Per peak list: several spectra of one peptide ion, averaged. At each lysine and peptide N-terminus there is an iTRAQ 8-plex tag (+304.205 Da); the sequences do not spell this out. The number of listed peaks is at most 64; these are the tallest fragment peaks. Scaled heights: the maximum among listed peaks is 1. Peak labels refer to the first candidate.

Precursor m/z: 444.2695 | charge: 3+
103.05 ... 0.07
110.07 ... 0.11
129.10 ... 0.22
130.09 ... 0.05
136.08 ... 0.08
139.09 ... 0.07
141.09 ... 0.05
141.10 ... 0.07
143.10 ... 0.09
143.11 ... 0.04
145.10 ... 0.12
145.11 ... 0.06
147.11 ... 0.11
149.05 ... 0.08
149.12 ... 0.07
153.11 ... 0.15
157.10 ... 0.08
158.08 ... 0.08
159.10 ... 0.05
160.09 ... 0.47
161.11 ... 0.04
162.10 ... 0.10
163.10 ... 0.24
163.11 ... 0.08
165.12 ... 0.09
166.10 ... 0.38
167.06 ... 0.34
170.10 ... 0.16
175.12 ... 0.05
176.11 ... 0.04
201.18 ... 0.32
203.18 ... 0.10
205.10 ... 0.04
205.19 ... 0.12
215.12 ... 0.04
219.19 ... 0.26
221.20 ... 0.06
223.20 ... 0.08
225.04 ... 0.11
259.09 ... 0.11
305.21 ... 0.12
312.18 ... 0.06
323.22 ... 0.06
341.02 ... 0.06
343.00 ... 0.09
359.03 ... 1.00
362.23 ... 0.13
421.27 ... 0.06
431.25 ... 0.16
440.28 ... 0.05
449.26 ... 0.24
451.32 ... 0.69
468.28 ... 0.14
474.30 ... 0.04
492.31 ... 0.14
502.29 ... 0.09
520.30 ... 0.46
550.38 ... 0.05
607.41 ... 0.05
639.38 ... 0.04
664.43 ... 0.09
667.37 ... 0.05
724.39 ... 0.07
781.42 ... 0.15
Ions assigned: whole tag = 305.21, b1 = 362.23, a2 = 421.27, b2-H2O = 431.25, b2 = 449.26, y1 = 451.32, a3 = 492.31, b3-H2O = 502.29, b3 = 520.30, y2 = 550.38, y3 = 607.41, a4 = 639.38, y4 = 664.43, b4 = 667.37, b5 = 724.39, b6 = 781.42
Match: GSAFGGVK
Confidence in the match: confident
Mods: only the fixed ones; Elemental formula: C46[13C]14H99N15[15N]2O16; Backbone bonds with an ion: 7 of 7; From protein: S-(hydroxymethyl)glutathione dehydrogenase (frmA, P25437); Residues: 311-318; Protein's organism: Escherichia coli; Order taken from the database: none

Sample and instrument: The sample was prepared from Escherichia coli. Fragmented by HCD.